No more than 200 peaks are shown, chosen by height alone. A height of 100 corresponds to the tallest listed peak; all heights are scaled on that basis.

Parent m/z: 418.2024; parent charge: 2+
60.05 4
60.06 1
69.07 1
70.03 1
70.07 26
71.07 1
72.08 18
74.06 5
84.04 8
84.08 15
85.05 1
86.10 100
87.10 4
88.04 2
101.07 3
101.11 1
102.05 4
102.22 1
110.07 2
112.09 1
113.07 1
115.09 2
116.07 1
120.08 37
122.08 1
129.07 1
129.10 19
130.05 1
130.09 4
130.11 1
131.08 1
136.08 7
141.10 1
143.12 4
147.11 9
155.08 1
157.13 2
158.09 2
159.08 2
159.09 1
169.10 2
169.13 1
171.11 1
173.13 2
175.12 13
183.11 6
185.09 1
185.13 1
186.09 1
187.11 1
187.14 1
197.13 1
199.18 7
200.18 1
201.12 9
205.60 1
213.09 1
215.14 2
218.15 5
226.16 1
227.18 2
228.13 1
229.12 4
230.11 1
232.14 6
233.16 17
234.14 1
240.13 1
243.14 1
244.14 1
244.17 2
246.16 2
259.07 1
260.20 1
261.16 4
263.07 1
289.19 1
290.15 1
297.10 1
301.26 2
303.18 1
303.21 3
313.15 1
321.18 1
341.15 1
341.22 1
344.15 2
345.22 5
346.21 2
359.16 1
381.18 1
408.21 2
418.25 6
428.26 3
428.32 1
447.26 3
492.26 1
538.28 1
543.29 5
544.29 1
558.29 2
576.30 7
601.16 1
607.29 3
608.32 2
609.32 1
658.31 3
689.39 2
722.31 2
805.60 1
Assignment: LDDM[Oxidation]IGR (very strong, 99%)
PTMs: oxidation on M4
Elemental formula: C33H58N10O13S
Theoretical neutral mass: 834.3906 Da
Intensity explained: 36%
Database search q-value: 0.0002
Protein: RNA helicase (PANT1444_LOCUS19039, A0A7S0NDV5)
Protein positions: 217-223
Order not fixed by the main ion series: none
Fragment annotation: 86.10 [immonium L/I], 87.10 [immonium L/I iso1], 88.04 [immonium D], 112.09 [immonium R-NH3], 158.09 [y1-NH3], 175.12 [y1], 201.12 [a2], 229.12 [b2], 232.14 [y2], 344.15 [b3], 345.22 [y3], 428.26 [y4-CH4SO], 492.26 [y4], 543.29 [y5-CH4SO], 544.29 [y5-CH4SO iso1], 607.29 [y5], 658.31 [y6-CH4SO], 722.31 [y6]

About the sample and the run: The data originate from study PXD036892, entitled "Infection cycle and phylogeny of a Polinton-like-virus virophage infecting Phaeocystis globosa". The sample: method: Q Exactive HF. The sample was digested using trypsin. Fragment ions were generated by HCD.